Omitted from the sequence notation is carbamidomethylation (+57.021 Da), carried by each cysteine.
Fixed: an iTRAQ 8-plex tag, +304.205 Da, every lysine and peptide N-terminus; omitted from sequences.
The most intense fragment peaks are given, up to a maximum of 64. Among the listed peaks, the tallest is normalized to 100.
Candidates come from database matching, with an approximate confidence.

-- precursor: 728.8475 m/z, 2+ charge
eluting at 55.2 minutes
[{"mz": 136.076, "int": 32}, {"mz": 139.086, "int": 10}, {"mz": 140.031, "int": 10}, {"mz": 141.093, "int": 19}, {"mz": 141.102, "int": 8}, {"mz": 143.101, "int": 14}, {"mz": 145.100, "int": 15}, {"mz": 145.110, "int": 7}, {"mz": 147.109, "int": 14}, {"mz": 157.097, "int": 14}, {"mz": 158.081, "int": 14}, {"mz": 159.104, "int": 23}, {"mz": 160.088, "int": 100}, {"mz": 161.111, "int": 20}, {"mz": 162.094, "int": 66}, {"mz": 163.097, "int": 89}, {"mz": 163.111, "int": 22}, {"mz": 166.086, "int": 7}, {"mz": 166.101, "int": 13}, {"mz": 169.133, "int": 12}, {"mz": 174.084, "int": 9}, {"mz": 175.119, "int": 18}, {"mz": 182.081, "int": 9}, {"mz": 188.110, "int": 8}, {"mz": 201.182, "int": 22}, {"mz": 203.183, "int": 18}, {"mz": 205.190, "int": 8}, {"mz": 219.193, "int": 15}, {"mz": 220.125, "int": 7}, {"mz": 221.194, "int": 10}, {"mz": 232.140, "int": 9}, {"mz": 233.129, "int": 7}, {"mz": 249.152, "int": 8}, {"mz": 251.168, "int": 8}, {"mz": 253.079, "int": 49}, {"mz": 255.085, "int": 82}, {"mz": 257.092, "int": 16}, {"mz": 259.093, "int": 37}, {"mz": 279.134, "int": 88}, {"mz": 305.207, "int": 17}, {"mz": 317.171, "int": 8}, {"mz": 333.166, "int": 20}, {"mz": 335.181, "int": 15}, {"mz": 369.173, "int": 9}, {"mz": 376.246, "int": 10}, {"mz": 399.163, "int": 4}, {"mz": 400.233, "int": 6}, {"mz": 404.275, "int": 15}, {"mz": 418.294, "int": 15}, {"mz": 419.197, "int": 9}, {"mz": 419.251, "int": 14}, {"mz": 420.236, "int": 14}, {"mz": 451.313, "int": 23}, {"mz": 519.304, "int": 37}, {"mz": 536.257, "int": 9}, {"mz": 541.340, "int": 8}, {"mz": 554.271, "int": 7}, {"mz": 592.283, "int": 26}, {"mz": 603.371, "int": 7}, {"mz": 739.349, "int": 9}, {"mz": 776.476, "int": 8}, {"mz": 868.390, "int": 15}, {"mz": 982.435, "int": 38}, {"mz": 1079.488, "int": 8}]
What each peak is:
* 136.076 = imm. Y
* 182.081 = y1
* 279.134 = y2
* 420.236 = b1
* 592.283 = b3
* 739.349 = b4
* 868.390 = b5
* 982.435 = b6
* 1079.488 = b7
Peptide call: DGDFENPVPY
Assignment confidence: confident, 99%
Next best: nothing close
Monoisotopic mass: 1455.6825 Da
Matched intensity: 19%
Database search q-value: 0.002
From protein: Endoplasmic reticulum resident protein 29 (ERP29, P30040)
Location: 123-132
Observed mass: 1455.680 Da
Peptide ends: one end was not made by the enzyme
Residues whose order the peaks leave open: G2-D3

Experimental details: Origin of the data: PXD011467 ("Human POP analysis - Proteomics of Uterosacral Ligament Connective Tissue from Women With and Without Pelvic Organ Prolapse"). The sample was obtained from Homo sapiens. Recorded for this sample: material: uterosacral ligament connective tissue. The protein sample was treated with trypsin for digestion. MS used: Q Exactive.